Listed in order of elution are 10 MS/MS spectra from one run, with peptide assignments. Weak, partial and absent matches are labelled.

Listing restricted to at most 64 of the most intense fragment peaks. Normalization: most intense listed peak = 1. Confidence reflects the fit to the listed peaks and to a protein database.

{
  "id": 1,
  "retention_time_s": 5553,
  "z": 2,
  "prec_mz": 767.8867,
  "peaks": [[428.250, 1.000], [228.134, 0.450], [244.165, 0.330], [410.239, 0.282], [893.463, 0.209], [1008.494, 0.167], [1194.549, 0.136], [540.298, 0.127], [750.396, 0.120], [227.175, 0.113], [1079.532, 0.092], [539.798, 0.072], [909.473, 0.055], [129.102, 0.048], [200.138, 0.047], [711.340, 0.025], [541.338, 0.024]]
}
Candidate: INIDAN(+0.98)AMYRQPK (98%)
Peaks accounted for: y1-18 at 129.10, a2 at 200.14, b2 at 228.13, y2 at 244.17, y12^2 at 711.34, y7 at 893.46, y8 at 1008.49, y9 at 1079.53, y10 at 1194.55

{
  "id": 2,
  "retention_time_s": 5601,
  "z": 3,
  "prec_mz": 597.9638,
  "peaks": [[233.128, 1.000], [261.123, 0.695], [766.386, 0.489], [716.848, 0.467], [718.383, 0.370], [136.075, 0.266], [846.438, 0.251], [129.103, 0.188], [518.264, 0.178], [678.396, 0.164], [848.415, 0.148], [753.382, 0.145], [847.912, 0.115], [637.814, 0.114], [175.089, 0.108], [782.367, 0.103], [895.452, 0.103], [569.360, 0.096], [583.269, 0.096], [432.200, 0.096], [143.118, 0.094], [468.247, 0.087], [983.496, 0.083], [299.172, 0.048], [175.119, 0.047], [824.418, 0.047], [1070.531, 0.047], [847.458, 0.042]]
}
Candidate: PYVSAGFSHQSLGQTGR (99%)
Peaks accounted for: Y immonium at 136.08, y1 at 175.12, a2 at 233.13, b2 at 261.12, LGQ internal at 299.17, b5 at 518.26, b12^2 at 637.81, y14^2 at 716.85, y7 at 718.38, y15^2 at 766.39, y8 at 846.44, y16^2 at 847.91, y16^2 iso1 at 848.42, y9 at 983.50, y10 at 1070.53

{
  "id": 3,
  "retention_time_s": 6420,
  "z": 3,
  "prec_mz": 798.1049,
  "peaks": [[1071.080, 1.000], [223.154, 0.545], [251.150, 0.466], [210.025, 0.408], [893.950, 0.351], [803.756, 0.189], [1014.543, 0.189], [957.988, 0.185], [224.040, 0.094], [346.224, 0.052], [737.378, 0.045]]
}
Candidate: HILIKPSEIRSEAATEQLAER selected as M+1 (90%)
Peaks accounted for: a2 at 223.15, b2 at 251.15, b3-18 at 346.22, y13^2 at 737.38, y16^2 at 893.95, y17^2 at 957.99, y18^2 at 1014.54, y19^2 at 1071.08

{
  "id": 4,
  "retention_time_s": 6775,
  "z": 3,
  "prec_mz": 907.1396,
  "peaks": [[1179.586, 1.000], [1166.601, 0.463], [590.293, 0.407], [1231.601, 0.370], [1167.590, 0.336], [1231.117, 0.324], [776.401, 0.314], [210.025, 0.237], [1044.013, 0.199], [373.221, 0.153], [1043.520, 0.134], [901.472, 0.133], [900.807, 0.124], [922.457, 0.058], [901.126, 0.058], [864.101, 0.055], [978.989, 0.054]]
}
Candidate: KKEFVEIYEPFKPQQSVEQAHR selected as M+2 (90%)
Peaks accounted for: PFK internal at 373.22, y10^2 at 590.29, y13^2 at 776.40, precursor-17^3 at 900.81, y15^2 at 922.46, y16^2 at 978.99, y17^2 at 1043.52, y17^2 iso1 at 1044.01, b9 at 1166.60, y10 at 1179.59, y20^2 at 1231.12

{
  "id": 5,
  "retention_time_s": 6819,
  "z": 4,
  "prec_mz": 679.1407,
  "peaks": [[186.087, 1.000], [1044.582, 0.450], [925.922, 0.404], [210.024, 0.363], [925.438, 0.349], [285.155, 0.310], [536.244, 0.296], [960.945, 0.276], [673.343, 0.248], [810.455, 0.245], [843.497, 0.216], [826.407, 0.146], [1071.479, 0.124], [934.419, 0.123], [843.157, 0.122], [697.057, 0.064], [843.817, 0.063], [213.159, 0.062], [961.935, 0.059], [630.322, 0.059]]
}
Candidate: GQVLVKPGSVKPHTKFTAEVYVLSK selected as M+1 (60%); alternatively something else (40%)
Peaks accounted for: b2 at 186.09, VL internal at 213.16, b3 at 285.16, y23^3 at 843.16, b16-18^2 at 843.50, y19^2 at 1044.58

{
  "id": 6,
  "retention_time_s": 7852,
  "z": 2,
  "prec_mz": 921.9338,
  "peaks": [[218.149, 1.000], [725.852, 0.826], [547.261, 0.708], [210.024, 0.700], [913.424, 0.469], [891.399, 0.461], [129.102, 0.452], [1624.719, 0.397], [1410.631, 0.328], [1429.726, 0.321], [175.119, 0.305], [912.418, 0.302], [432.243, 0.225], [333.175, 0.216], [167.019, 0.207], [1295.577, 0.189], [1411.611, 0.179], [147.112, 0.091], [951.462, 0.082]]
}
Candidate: FRGADSAADYLQDVDAK selected as M+1 (99%)
Peaks accounted for: y1-18 at 129.10, y1 at 147.11, y2 at 218.15, y3 at 333.18, b4 at 432.24, b5 at 547.26, b9 at 891.40, precursor-18^2 at 912.42, y8 at 951.46, b12 at 1295.58, b13 at 1410.63, b15 at 1624.72

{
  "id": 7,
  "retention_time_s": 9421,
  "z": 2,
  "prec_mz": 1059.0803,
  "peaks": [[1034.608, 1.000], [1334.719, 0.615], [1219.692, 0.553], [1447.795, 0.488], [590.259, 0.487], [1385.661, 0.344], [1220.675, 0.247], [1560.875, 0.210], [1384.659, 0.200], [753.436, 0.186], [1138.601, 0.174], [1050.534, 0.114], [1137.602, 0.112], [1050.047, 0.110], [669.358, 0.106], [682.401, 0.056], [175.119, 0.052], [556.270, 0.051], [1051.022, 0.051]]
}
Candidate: LGEQGALLDGQPLAASGHLIR selected as M+1 (90%)
Peaks accounted for: y1 at 175.12, b6 at 556.27, b7 at 669.36, y6 at 682.40, y7 at 753.44, y10 at 1034.61, y12 at 1219.69, y13 at 1334.72, y14 at 1447.80, y15 at 1560.88

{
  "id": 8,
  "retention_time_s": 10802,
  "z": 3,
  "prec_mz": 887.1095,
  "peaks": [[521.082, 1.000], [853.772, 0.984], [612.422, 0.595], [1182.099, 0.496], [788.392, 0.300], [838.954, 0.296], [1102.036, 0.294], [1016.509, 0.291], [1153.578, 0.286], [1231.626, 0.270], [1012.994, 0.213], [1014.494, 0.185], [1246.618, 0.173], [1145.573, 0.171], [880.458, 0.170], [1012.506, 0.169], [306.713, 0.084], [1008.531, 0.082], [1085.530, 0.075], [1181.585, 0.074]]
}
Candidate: MQYEHLLVAVDLTEEC(+57.02)DPVIKR selected as M+1 (85%); alternatively something else (15%)
Peaks accounted for: y5^2 at 306.71, y5 at 612.42, b8 at 1014.49, y8 at 1016.51, b9 at 1085.53, y9 at 1145.57, y10 at 1246.62

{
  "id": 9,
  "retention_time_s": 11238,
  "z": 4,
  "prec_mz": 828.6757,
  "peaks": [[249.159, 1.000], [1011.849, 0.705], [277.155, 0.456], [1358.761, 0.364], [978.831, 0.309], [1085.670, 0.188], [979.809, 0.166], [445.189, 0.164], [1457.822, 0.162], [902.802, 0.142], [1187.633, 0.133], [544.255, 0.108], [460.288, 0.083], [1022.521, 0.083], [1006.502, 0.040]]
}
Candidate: YIVNDTQYRIPC(+57.02)GLDSVKEQELIDLTAR selected as M+2 (55%); alternatively something else (45%)
Peaks accounted for: a2 at 249.16, b2 at 277.16, y4 at 460.29, y25^3 at 978.83, y26^3 at 1011.85, y18^2 at 1022.52, y10 at 1187.63

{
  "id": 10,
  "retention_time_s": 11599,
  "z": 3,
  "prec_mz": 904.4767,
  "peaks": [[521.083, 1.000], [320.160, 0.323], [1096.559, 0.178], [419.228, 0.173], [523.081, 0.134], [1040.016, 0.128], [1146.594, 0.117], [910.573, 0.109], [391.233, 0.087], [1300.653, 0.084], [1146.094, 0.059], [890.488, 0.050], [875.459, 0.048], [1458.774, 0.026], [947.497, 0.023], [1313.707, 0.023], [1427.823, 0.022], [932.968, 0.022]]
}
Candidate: VGYVVIDVDAEYSDLAQEKLQQVK selected as M+2 (90%)
Peaks accounted for: b3 at 320.16, a4 at 391.23, b4 at 419.23, y15^2 at 875.46, y16^2 at 932.97, y18^2 at 1040.02, y19^2 at 1096.56, y20^2 at 1146.09, y20^2 iso1 at 1146.59

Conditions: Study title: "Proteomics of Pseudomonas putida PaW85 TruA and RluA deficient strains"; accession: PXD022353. The sample was taken from Pseudomonas putida KT2440. Sample conditions: strain: PaW85 (KT2440 isogenic); material: whole cells; genotype: wild type; medium: M9 glucose + casamino acids; time: mid-log phase. Digestion was done with trypsin. Acquisition was done on LTQ Orbitrap XL.